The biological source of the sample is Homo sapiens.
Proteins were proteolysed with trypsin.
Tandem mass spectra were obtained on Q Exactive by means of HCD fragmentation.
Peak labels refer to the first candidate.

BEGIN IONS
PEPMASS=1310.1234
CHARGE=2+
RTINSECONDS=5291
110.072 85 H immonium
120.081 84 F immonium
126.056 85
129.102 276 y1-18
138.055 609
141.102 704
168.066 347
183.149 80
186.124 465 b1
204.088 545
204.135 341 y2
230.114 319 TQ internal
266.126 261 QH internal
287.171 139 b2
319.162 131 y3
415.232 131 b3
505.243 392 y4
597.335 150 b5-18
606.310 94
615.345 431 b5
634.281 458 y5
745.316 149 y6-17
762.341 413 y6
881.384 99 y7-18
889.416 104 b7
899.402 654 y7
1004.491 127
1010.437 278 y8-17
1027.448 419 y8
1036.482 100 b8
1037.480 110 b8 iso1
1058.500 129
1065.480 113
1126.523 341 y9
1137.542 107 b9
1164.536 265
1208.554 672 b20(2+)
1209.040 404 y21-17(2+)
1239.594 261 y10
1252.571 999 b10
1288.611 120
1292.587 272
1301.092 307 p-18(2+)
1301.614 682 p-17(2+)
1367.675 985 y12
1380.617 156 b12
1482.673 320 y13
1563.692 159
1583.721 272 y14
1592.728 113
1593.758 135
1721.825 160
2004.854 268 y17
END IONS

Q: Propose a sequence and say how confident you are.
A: [Carbamidomethyl]-KTQTVC[Carbamidomethyl]NFTDGALVQHQEWDGK (85%); other (15%)

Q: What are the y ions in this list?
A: y2, y3, y4, y5, y6, y7, y8, y9, y10, y12, y13, y14 and y17.